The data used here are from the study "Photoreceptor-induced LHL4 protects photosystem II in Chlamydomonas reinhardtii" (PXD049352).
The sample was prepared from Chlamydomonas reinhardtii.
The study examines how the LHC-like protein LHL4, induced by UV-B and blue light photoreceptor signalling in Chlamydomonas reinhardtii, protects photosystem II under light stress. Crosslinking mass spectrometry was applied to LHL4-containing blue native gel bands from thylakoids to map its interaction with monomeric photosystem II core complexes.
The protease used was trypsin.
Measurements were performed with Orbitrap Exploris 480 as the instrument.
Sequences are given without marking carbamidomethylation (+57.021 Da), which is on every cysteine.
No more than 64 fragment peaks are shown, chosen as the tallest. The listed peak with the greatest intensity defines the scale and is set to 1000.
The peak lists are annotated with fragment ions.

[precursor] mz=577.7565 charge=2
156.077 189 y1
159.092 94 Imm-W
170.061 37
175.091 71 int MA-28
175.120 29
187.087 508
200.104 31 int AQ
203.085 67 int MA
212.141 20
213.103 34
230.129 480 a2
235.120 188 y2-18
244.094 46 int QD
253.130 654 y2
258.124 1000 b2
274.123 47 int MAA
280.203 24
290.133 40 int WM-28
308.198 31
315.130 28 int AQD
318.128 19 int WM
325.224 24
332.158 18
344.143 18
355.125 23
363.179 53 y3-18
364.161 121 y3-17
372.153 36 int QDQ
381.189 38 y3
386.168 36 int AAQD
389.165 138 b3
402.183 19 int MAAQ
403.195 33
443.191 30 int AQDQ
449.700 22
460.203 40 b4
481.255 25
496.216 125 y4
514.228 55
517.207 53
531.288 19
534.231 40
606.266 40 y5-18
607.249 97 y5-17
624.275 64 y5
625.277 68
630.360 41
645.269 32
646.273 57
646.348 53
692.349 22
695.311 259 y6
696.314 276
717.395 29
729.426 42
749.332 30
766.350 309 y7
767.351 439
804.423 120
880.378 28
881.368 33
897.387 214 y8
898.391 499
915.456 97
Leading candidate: AWMAAQDQPH (very strong, 99%)
Precursor mass error: +0.8 ppm; Matched intensity: 61%; Cleavages seen: 8 of 9; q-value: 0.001; From protein: Photosystem II D2 protein (psbD, P06007); Residues: 327-336; Protein's organism: Chlamydomonas reinhardtii; Observed mass: 1153.498 Da; Order taken from the database: A1-W2